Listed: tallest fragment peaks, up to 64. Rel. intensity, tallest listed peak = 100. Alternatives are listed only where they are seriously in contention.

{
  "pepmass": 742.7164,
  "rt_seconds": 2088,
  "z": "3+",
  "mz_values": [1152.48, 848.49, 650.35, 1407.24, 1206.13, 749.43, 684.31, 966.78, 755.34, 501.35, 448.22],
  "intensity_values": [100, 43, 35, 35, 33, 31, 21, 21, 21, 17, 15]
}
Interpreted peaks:
650.35: y6
749.43: y7
848.49: y8
1152.48: b11
Top candidate: DFESNKESSGALIVVGSYVPK
Assignment confidence: 0.60
Next best: nothing close
Precursor neutral mass: 2225.127 Da

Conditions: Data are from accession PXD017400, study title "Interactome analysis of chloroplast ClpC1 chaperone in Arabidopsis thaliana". Source species: Arabidopsis thaliana. Strep-Tactin XT affinity purification, SDS-PAGE, 6 gel slices per lane, in-gel trypsin digestion, nanoLC C18 100 min gradient, Q Exactive data-dependent MS/MS. Recorded for this sample: material: rosette leaf, StrepTactin affinity eluate. The proteins had been digested by trypsin. Instrument used: Q Exactive.